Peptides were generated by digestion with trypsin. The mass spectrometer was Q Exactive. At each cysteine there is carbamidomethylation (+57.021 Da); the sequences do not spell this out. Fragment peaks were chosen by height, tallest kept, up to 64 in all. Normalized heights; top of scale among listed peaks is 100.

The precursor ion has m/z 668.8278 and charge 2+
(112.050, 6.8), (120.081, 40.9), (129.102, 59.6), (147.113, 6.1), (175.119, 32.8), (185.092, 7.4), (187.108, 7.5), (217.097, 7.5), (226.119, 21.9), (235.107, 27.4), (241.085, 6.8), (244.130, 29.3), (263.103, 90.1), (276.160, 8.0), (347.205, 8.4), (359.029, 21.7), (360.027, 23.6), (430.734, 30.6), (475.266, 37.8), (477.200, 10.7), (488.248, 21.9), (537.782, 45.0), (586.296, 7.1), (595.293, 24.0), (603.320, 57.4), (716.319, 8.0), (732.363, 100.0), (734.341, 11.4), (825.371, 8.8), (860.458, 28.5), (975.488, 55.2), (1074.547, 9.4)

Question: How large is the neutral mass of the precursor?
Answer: Result 1335.641 Da; calc: (m/z − 1.00728) × 2.

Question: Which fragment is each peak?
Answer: 175.119 y1 | 347.205 y3 | 475.266 y5 | 603.320 y6 | 732.363 y7 | 860.458 y8 | 430.734 y8(2+) | 975.488 y9 | 488.248 y9(2+) | 1074.547 y10 | 537.782 y10(2+) | 595.293 y11(2+) | 263.103 b2 | 477.200 b4 | 734.341 b6 | 586.296 y6-NH3 | 716.319 b6-H2O | 235.107 a2 | 244.130 DK internal | 120.081 imm F

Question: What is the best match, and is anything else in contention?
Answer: FDVDKEQGAATR 0.99

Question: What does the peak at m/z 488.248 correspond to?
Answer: That peak, m/z 488.248, is y9(2+): the last 9 residues (DKEQGAATR), charge 2+.

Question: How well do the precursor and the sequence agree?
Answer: The calculated m/z equals 668.8282; accordingly, the error equals -0.6 ppm.

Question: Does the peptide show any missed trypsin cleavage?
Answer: 1 missed, following K5.

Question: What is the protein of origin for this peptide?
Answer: Beta-lactamase domain protein (Pden_2803, A1B5U3), residues 255 to 266.